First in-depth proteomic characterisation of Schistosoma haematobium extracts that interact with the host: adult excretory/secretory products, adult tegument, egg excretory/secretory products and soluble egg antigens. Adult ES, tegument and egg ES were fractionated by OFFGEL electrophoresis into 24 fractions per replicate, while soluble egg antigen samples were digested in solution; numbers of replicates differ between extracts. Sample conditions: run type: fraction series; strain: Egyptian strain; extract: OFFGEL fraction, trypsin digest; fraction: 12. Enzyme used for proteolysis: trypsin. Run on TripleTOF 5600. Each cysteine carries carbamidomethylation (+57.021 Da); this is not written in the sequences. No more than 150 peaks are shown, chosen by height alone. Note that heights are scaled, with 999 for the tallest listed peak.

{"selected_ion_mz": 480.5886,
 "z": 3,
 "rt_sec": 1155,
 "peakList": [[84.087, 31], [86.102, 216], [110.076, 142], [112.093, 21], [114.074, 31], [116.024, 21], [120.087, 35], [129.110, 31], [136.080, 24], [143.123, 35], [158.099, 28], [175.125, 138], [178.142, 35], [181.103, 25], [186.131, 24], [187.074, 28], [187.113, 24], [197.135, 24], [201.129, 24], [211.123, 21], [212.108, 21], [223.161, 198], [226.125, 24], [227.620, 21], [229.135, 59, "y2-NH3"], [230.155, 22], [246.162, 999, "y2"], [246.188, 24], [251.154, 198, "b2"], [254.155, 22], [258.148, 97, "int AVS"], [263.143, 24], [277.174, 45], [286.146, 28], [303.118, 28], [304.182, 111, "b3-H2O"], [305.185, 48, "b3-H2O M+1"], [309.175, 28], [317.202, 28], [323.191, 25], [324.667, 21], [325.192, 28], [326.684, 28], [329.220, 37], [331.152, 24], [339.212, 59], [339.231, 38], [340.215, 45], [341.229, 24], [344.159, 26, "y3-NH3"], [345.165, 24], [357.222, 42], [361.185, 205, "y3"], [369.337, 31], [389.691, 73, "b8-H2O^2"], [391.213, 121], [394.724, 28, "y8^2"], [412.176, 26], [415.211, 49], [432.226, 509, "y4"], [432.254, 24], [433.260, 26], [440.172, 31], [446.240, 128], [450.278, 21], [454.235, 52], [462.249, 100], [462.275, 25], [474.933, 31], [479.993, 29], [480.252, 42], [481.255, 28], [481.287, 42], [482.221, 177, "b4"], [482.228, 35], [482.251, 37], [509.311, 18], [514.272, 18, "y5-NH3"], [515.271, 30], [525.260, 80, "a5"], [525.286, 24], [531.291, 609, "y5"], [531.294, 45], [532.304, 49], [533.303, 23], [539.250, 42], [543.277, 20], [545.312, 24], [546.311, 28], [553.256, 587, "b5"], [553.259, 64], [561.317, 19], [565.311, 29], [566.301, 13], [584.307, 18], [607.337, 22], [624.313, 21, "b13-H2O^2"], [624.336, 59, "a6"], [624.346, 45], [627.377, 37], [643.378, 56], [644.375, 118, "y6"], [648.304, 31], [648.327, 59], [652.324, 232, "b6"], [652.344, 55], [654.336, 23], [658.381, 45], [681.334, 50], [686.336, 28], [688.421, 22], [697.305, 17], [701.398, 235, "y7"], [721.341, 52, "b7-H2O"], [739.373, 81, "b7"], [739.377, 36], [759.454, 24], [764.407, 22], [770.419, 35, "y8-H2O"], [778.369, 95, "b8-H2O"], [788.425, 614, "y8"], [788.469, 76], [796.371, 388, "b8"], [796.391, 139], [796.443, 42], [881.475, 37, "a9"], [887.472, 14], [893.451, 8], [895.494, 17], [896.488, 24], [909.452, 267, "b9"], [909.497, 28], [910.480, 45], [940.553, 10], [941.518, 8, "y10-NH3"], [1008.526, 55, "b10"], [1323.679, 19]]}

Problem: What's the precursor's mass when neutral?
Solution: From (m/z − 1.00728) × 3 we get 1438.744 Da.

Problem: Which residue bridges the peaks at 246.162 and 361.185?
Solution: The separation is 115.023, consistent with aspartate (D) at residue mass 115.027.

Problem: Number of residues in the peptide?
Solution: Its length is 14 residues.

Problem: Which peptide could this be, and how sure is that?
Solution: HIACAVSGLVADAR
Confidence: secure, 99%

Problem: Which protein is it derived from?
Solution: Proteasome subunit alpha type (PSMA5_1, A0A922IUL9), residues 73 to 86 (not unique: other genes encoding it, 1).

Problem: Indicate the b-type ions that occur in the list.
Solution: b2, b4, b5, b6, b7, b8, b9 and b10.

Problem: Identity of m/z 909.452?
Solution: The signal at m/z 909.452 is annotated b9: the first 9 residues (HIACAVSGL), charge 1+.